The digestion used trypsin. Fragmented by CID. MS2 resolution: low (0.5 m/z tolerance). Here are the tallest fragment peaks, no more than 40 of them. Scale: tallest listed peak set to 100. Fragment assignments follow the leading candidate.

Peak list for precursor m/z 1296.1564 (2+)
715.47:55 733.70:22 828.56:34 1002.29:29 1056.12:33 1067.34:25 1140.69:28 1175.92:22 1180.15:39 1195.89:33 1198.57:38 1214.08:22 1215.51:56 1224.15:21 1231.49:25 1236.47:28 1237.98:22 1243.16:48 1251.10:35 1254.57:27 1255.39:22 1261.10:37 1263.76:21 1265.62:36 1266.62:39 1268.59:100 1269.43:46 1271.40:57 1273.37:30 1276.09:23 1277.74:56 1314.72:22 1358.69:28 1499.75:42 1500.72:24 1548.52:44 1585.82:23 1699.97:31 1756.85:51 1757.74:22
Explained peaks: 715.47 (y7) | 828.56 (y8 +I) | 1215.51 (y11 +C[+57.0215]QV) | 1314.72 (y12 +V) | 1499.75 (y14 +GQ) | 1699.97 (y16 +SI) | 1756.85 (y17 +G) | 1067.34 (y21^2) | 1277.74 (b13) | 1358.69 (b14-H2O) | 1500.72 (y14 13C) | 1757.74 (y17 13C)
Suggested sequence: ITDEFTGAGSIGQVC[+57.0215]QVIGAVVDVR (90%)
Precursor mass error: -3.0 ppm | Matched intensity: 32% | Backbone bonds with an ion: 8 of 24 | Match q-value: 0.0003 | Precursor neutral mass: 2590.298 Da | Order not shown by the fragments: I1-E4, F5-A8, S10-I11, G12-Q13, C15-V17, G19-R25